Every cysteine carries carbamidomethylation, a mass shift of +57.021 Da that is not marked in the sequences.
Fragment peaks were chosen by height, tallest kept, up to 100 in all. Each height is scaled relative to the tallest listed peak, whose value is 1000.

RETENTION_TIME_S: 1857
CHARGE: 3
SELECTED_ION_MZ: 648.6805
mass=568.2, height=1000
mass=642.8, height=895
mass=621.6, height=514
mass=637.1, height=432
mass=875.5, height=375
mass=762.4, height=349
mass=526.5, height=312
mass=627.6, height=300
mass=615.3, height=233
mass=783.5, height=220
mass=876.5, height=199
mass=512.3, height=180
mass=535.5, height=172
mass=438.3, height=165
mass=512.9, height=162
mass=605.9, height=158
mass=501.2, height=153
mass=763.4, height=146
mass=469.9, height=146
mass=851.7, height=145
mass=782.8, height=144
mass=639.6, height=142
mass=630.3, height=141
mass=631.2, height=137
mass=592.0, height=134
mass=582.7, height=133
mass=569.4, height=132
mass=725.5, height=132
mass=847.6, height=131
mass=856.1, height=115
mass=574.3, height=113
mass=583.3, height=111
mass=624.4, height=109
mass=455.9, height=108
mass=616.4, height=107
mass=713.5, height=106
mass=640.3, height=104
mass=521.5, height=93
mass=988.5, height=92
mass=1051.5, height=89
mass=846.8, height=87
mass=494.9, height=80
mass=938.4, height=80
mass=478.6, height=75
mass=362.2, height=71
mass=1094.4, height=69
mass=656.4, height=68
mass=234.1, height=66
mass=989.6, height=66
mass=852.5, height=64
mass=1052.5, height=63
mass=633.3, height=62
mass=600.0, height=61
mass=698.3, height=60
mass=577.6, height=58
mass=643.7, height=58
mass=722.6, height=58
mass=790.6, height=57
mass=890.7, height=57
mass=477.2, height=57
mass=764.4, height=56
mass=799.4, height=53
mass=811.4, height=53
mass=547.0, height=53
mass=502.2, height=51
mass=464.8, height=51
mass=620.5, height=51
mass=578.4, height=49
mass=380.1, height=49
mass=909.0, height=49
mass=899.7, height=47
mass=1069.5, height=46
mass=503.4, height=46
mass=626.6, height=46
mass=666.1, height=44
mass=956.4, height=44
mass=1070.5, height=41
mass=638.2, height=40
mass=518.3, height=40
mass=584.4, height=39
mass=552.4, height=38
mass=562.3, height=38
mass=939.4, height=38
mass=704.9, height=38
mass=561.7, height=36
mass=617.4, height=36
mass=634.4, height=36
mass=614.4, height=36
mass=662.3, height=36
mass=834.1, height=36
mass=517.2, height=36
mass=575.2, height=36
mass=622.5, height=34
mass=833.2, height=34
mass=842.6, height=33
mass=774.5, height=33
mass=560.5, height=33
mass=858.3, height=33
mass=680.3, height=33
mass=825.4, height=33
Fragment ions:
234.1 y2
501.2 y5
615.3 y6
762.4 y7
875.5 y8
438.3 y8 2+
988.5 y9
494.9 y9 2+
680.3 b6
956.4 b8
1069.5 b9
535.5 b9 2+
592.0 b10 2+
856.1 b15 2+
662.3 b6-H2O
469.9 b8-H2O 2+
1051.5 b9-H2O
713.5 b12-H2O 2+
526.5 b9-H2O 2+ or y14 3+
846.8 y15 2+ or b15-H2O 2+
642.8 prec-H2O 3+
502.2 y5 13C
616.4 y6 13C
763.4 y7 13C
876.5 y8 13C
989.6 y9 13C
1052.5 b9-H2O 13C
Leading candidate: HDNGQKYLIIM(+15.99)NPGISK 90%
Elemental formula: C85H138N24O26S
Precursor error: +13.5 ppm
Matched intensity: 38%
Precursor neutral mass: 1943.020 Da
Termini: one end was not made by the enzyme

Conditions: Experimental condition: run type: standard; material: synthetic tryptic peptide pool. Spectra were acquired by CID fragmentation; the instrument was Orbitrap Fusion ETD. The fragment scans are low resolution (about ±0.5 m/z). The sample consists of synthetic peptides.